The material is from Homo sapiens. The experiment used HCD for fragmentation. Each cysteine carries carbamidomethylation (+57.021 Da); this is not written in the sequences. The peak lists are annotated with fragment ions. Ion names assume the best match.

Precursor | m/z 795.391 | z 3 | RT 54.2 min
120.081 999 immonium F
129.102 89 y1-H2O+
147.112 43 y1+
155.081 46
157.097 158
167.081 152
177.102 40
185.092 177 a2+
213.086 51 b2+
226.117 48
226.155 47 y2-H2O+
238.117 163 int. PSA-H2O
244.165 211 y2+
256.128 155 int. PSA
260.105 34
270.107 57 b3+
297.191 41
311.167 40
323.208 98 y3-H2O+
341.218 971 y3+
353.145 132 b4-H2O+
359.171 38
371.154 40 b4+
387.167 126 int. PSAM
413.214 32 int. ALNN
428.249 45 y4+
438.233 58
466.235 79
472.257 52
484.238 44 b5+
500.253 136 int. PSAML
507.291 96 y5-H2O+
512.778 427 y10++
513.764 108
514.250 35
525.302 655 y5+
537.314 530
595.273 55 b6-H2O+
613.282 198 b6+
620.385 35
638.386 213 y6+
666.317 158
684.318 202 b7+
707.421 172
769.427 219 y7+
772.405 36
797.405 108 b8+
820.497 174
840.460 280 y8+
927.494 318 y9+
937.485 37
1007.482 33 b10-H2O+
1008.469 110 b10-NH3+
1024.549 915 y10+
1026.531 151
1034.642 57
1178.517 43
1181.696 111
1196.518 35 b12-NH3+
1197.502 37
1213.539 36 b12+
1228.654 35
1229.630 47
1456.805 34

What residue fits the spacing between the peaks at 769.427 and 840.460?
That is a gap of 71.033, so it matches alanine (A) (residue mass 71.037).

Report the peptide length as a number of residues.
Length: 23 residues.

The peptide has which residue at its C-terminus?
Lysine [K].

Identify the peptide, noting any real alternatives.
  PDGTLEALNNMGFPSAMLPSPPK, probability 99%

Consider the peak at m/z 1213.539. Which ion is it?
m/z 1213.539 is identified as b12+, representing the first 12 residues (PDGTLEALNNMG), charge 1+.

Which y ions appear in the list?
y1, y2, y3, y4, y5, y6, y7, y8, y9 and y10.

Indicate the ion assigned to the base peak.
You are looking at immonium F at m/z 120.081, which corresponds to the immonium ion of phenylalanine.